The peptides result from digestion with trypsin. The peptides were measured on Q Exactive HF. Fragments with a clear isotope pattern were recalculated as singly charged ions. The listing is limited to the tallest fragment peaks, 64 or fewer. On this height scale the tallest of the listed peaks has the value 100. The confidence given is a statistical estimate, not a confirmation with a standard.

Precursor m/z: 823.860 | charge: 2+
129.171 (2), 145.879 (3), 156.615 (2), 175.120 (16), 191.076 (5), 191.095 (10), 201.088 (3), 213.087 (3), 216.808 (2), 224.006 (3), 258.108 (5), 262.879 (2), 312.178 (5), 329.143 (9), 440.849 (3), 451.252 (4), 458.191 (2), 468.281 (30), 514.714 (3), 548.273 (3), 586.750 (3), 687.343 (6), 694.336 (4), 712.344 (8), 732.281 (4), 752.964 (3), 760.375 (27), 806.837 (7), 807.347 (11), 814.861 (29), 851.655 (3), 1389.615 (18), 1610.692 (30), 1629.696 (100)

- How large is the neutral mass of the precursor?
  Using (m/z − 1.00728) × 2, the mass is 1645.705 Da.

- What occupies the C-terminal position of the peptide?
  R, that is, arginine.

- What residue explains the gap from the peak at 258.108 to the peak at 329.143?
  The observed gap, 71.035, agrees with the residue mass of alanine (A), 71.037.

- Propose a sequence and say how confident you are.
  QEAEQYADEDHRR
Confidence: 99%

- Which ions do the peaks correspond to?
  175.120 is y1, 258.108 is b2, 329.143 is b3, 451.252 is y3-NH3, 458.191 is b4, 468.281 is y3, 586.750 is y9-NH3²⁺, 694.336 is y5-H2O, 712.344 is y5, 732.281 is b6-NH3, 814.861 is parent-H2O²⁺, 1389.615 is y11

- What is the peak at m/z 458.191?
  m/z 458.191, ion b4, the first 4 residues (QEAE), charge 1+.

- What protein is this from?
  Chaperone protein DnaK (dnaK1, A0ABY3Z805), residues 488 to 500.